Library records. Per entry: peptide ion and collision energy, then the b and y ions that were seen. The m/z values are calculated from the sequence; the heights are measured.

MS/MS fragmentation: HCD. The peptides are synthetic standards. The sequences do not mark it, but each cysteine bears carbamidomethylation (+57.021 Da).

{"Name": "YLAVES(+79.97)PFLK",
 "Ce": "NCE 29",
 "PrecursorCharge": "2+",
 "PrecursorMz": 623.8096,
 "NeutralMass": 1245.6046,
 "ms2": [[147.113,19,"y_1"],[260.197,7,"y_2"],[277.155,83,"b_2"],[348.192,28,"b_3"],[504.318,30,"y_4"],[671.316,10,"y_5"],[800.359,10,"y_6"],[899.427,32,"y_7"],[970.465,100,"y_8"],[1083.549,10,"y_9"]]}

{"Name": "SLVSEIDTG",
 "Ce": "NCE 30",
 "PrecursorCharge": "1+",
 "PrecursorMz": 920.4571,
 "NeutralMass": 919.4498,
 "ms2": [[177.087,12,"y_2"],[201.123,100,"b_2"],[292.114,10,"y_3"],[300.192,74,"b_3"],[387.224,19,"b_4"],[516.266,54,"b_5"],[629.350,21,"b_6"],[845.425,7,"b_8"]]}

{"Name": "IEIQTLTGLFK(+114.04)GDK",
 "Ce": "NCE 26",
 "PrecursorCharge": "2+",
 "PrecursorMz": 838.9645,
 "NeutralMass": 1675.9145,
 "ms2": [[147.113,10,"y_1"],[243.134,57,"b_2"],[319.161,19,"y_3"],[356.218,21,"b_3"],[484.277,11,"b_4"],[561.299,13,"y_4"],[585.324,17,"b_5"],[661.359,25,"y_11(2+)"],[698.408,12,"b_6"],[708.367,22,"y_5"],[717.901,48,"y_12(2+)"],[821.452,25,"y_6"],[878.473,67,"y_7"],[979.521,100,"y_8"],[1092.605,42,"y_9"],[1193.652,78,"y_10"],[1321.711,40,"y_11"],[1434.795,11,"y_12"]]}